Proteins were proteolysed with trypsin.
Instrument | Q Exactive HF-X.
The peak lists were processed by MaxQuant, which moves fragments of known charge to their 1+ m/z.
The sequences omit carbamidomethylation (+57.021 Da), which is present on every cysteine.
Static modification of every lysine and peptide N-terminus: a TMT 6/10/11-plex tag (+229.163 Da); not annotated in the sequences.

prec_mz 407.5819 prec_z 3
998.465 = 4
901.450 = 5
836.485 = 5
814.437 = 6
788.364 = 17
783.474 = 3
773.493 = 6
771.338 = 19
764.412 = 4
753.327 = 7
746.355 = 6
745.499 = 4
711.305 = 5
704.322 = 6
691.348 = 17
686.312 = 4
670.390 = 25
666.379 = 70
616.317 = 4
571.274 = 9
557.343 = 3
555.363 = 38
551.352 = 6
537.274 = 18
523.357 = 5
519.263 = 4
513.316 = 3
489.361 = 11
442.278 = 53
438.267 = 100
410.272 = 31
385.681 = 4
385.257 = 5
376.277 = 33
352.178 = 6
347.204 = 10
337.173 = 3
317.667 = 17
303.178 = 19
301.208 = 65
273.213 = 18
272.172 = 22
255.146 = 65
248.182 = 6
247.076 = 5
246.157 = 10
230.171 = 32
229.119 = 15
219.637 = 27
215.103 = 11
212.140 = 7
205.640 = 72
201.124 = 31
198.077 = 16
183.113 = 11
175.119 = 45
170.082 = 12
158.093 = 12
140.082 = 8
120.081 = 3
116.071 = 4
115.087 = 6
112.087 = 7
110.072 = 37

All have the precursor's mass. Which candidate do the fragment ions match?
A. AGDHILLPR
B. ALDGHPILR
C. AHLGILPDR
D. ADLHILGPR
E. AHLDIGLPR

E, sequence AHLDIGLPR. The matched b and y ions number 5 for A, 2 for B, 7 for C, 6 for D and 13 for E.

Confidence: very high
Peak labels: y1+ at 175.12; y2+ at 272.17; y3+ at 385.26; y4+ at 442.28; y5+ at 555.36; y6+ at 670.39; y7+ at 783.47; b1+ at 301.21; b2+ at 438.27; b2++ at 219.64; b3+ at 551.35; b4+ at 666.38; b6+ at 836.49; y1-NH3+ at 158.09; y2-NH3+ at 255.15; a1+ at 273.21; a2+ at 410.27; a3+ at 523.36; internal LD-CO at 201.12; internal LD at 229.12; imm. H at 110.07; imm. R-NH3 at 112.09; whole tag at 230.17